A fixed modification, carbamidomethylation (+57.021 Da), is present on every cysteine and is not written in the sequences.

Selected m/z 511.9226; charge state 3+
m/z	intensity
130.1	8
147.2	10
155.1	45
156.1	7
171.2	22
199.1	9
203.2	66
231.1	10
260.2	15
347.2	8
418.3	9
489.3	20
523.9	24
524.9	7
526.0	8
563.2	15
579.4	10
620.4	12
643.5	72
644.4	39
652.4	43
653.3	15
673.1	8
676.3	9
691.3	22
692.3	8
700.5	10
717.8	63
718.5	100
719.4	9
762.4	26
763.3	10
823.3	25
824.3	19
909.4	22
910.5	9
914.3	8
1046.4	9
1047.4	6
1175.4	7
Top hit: VMQEHFAAMAASLK 99%
Modified residues: none
Monoisotopic mass: 1532.7480 Da
Precursor error: -1.3 ppm
Matched intensity: 58%
Backbone bonds with an ion: 12 of 13
Observed mass: 1532.746 Da
Residues whose order the peaks leave open: Q3-E4
What each peak is:
147.2  y1
260.2  y2
347.2  y3
418.3  y4
489.3  y5
620.4  y6
691.3  y7
762.4  y8
909.4  y9
1046.4  y10
523.9  y10²⁺
652.4  y12²⁺
717.8  y13²⁺
231.1  b2
914.3  b8
130.1  y1-NH3
579.4  y11-H2O²⁺
643.5  y12-H2O²⁺
203.2  a2
692.3  y7 iso1
763.3  y8 iso1
910.5  y9 iso1
1047.4  y10 iso1

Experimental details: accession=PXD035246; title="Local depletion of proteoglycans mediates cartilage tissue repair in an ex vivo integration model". The origin of the sample is Sus scrofa domesticus. Sample details: material: articular cartilage explant; medium: SILAC DMEM with 10% dialyzed FBS, heavy arginine and lysine. The enzyme used for digestion was trypsin. MS/MS on Orbitrap Fusion Lumos, fragmentation by HCD. Fragment tolerance: 0.5 m/z.